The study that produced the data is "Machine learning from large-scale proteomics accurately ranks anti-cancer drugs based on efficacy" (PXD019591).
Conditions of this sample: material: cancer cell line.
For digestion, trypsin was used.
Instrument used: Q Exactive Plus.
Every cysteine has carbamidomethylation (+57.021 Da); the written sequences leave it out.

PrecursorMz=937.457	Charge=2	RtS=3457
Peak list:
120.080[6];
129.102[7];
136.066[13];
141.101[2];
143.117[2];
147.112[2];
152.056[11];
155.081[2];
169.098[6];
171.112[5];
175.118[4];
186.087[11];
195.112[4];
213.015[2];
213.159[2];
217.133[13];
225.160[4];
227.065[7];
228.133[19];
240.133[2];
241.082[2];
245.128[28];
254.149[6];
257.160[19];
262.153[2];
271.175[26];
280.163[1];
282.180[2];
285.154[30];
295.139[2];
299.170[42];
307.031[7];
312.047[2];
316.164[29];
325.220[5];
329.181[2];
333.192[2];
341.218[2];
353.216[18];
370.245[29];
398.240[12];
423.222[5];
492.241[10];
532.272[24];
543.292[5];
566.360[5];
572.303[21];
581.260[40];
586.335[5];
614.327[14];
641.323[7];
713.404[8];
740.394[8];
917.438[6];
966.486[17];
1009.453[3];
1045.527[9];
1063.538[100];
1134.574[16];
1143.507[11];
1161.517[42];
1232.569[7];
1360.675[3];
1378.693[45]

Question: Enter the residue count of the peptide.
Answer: Its length is 18 residues.

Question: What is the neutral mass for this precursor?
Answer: The calculation (m/z − 1.00728) × 2 returns 1872.899 Da.

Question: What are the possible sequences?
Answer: LGGAVPFAPPEVS(ph)PEQAK (prob. 99%)

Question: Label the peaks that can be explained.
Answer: [(120.080, "F immonium"), (129.102, "y_1-H2O"), (141.101, "int. AP-CO"), (143.117, "a_2"), (147.112, "y_1"), (169.098, "int. AP"), (171.112, "b_2"), (186.087, "int. GGA"), (195.112, "int. PP"), (217.133, "int. PF-CO"), (228.133, "b_3"), (245.128, "int. PF"), (271.175, "a_4"), (285.154, "int. GGAV"), (299.170, "b_4"), (316.164, "int. PFA"), (329.181, "y_3-NH3"), (370.245, "a_5"), (398.240, "b_5"), (423.222, "int. PPEV"), (532.272, "y_10-H3PO4^2"), (572.303, "y_5"), (581.260, "y_10^2"), (641.323, "y_6-H3PO4"), (713.404, "b_8"), (740.394, "y_7-H3PO4"), (966.486, "y_9-H3PO4"), (1063.538, "y_10-H3PO4"), (1134.574, "y_11-H3PO4"), (1143.507, "y_10-H2O"), (1161.517, "y_10"), (1232.569, "y_11"), (1378.693, "y_13-H3PO4")]

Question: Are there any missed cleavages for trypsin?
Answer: No.